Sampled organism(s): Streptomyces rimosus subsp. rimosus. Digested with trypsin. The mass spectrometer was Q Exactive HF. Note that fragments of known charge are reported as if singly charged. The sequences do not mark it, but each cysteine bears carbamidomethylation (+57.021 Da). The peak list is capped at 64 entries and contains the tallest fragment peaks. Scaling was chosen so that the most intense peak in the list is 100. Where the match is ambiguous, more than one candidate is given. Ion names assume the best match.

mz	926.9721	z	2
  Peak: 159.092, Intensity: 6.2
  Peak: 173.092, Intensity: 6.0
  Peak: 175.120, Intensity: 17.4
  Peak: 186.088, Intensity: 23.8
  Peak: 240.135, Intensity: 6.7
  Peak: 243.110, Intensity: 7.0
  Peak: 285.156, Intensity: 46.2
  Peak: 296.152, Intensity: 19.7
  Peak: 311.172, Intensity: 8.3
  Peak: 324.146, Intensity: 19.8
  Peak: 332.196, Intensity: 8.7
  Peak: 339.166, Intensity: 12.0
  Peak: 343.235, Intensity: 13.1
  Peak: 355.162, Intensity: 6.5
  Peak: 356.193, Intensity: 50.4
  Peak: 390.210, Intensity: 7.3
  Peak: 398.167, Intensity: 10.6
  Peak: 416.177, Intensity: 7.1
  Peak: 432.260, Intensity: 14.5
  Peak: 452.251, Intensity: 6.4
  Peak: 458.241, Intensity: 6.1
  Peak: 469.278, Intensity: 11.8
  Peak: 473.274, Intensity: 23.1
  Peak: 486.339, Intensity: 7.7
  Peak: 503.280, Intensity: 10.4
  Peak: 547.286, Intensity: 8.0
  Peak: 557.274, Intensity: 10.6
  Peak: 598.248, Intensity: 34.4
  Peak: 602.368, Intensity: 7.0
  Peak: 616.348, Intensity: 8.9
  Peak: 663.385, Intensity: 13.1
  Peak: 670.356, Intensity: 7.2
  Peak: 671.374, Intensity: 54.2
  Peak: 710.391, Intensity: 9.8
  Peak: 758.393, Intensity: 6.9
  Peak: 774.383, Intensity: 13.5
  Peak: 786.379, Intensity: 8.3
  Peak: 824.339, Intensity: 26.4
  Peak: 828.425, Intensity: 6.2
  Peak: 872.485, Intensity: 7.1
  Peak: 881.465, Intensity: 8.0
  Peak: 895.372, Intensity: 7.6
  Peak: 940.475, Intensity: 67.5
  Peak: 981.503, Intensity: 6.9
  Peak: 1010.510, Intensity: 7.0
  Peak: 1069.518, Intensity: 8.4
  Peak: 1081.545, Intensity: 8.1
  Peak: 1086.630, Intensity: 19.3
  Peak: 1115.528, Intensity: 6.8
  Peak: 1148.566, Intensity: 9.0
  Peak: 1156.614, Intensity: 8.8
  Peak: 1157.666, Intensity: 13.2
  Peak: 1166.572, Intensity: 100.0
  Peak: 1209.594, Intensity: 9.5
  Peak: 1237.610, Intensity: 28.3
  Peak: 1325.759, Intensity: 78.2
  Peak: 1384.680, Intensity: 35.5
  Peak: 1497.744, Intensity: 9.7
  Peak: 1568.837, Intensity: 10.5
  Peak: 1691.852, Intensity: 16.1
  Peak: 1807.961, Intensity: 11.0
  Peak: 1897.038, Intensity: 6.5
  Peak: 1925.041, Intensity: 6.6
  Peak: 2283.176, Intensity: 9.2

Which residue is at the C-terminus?
Lysine, symbol K.

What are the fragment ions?
  186.088 b2
  285.156 b3
  332.196 int. AIF
  339.166 b4-NH3
  343.235 y3
  356.193 b4
  452.251 b5-NH3
  469.278 b5
  616.348 b6
  670.356 b7-NH3
  671.374 y7
  940.475 y10
  1069.518 y11
  1148.566 y12-H2O
  1166.572 y12
  1237.610 y13
  1384.680 y14

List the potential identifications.
1. ANVAIFAPEPGN(+0.98)GVGDPVK | good